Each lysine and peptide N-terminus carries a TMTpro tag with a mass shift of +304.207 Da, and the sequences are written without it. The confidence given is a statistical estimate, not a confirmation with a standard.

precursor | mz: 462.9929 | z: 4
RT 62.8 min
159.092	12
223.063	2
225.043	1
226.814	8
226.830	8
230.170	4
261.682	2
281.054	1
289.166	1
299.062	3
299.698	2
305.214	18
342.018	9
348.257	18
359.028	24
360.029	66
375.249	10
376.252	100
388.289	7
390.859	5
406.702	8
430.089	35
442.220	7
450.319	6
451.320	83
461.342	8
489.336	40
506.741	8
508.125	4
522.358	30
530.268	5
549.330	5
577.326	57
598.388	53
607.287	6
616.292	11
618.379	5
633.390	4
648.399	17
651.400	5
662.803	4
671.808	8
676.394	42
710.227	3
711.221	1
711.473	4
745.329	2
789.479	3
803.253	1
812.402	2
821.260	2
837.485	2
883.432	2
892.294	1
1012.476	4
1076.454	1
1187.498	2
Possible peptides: {"ALEGDAEWEAK, carrying a sodium ion in place of a proton (+21.982 Da) at an undetermined site": "90%"}
Identified fragments:
159.092	12 <W immonium>
223.063	2 <?>
225.043	1 <?>
226.814	8 <?>
226.830	8 <?>
230.170	4 <?>
261.682	2 <y2++>
281.054	1 <?>
289.166	1 <?>
299.062	3 <?>
299.698	2 <?>
305.214	18 <intact tag>
342.018	9 <?>
348.257	18 <a1>
359.028	24 <?>
360.029	66 <?>
375.249	10 <?>
376.252	100 <b1>
388.289	7 <?>
390.859	5 <?>
406.702	8 <?>
430.089	35 <?>
442.220	7 <?>
450.319	6 <?>
451.320	83 <y1>
461.342	8 <a2>
489.336	40 <b2>
506.741	8 <?>
508.125	4 <?>
522.358	30 <y2>
530.268	5 <?>
549.330	5 <?>
577.326	57 <?>
598.388	53 <?>
607.287	6 <?>
616.292	11 <?>
618.379	5 <b3>
633.390	4 <y3-H2O>
648.399	17 <?>
651.400	5 <y3>
662.803	4 <?>
671.808	8 <y9-H2O++>
676.394	42 <?>
710.227	3 <?>
711.221	1 <?>
711.473	4 <?>
745.329	2 <?>
789.479	3 <?>
803.253	1 <?>
812.402	2 <b5>
821.260	2 <?>
837.485	2 <y4>
883.432	2 <?>
892.294	1 <?>
1012.476	4 <?>
1076.454	1 <?>
1187.498	2 <?>

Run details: Digested with trypsin. The instrument in this experiment was Orbitrap Fusion Lumos.